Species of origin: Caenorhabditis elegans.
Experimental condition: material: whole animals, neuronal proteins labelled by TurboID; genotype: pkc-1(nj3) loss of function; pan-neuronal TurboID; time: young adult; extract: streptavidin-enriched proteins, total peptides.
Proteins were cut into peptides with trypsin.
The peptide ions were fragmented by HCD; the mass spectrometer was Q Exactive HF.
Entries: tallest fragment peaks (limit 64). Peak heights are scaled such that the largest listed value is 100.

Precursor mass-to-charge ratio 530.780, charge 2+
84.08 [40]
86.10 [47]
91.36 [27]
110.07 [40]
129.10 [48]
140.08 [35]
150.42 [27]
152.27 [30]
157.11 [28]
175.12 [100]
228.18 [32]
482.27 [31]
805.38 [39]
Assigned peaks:
- 175.12: y1 +R
- 805.38: y6
- 482.27: b4
- 157.11: y1-H2O
- 228.18: a2
What it could be:
* RVPEFQER	fairly confident
Chemical formula: C46H73N15O14; Theoretical neutral mass: 1059.5461 Da; Bonds covered: 3 of 7; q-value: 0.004; Protein match: Mediator of RNA polymerase II transcription subunit 4 (mdt-4, Q23523); Protein positions: 66-73; Taxon: Caenorhabditis elegans; Observed mass: 1059.545 Da; Order not shown by the fragments: R1-V2, P3-E4, F5-E7